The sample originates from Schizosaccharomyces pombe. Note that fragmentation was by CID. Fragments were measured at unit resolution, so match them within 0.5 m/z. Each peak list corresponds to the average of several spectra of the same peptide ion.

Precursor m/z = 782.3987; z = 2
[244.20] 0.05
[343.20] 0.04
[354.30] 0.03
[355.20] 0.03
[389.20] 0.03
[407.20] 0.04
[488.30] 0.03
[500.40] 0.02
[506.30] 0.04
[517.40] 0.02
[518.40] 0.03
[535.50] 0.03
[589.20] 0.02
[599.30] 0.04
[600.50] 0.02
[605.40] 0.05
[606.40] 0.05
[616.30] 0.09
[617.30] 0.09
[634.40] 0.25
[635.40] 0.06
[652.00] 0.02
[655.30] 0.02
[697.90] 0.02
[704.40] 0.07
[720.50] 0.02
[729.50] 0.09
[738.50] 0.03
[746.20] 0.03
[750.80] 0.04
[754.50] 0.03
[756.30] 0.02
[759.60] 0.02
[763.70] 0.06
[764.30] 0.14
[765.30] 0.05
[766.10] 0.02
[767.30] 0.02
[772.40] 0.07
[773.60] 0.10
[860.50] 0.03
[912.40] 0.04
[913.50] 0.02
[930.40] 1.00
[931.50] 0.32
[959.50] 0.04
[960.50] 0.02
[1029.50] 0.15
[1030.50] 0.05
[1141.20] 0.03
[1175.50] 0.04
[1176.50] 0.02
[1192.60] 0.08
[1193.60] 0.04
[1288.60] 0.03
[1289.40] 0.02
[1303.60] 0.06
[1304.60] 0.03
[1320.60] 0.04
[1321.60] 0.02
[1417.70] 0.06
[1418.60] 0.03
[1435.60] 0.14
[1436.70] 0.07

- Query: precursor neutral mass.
  1562.783 Da [(m/z − 1.00728) × 2].

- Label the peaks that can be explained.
  - 930.40: y(8)+
- 931.50: y(8)+ M+1
- 634.40: b(5)+
- 1029.50: y(9)+
- 1435.60: y(12)+
- 773.60: p-H2O++
- 617.30: b(5)-NH3+
- 616.30: b(5)-H2O+
- 1192.60: y(10)+
- 1436.70: y(12)+ M+1
- 704.40: y(6)+
- 635.40: b(5)+ M+1
- 1303.60: y(11)-NH3+
- 1030.50: y(9)+ M+1
- 605.40: y(5)+
- 244.20: b(2)+
- 959.50: b(8)+
- 1320.60: y(11)+
- 1193.60: y(10)+ M+1
- 912.40: y(8)-H2O+
- 1288.60: b(11)+
- 389.20: y(3)+
- 355.20: b(3)-NH3+
- 860.50: b(7)+
- 354.30: b(3)-H2O+
- 1304.60: y(11)-NH3+ M+1
- 500.40: y(4)-H2O+
- 1321.60: y(11)+ M+1
- 517.40: b(4)-H2O+
- 1289.40: b(11)+ M+1
- 960.50: b(8)+ M+1

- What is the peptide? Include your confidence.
  KDQYVPEVSELEK
Chance of being right: 99%
Other contenders: -

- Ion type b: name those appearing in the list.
  b2, b5, b7, b8 and b11.

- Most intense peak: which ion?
  The ion observed at m/z 930.40 is y(8)+. It represents the last 8 residues (PEVSELEK), charge 1+.

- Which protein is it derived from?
  Small ribosomal subunit protein eS17B (rps1702, Q9P7J6), residues 81 to 93.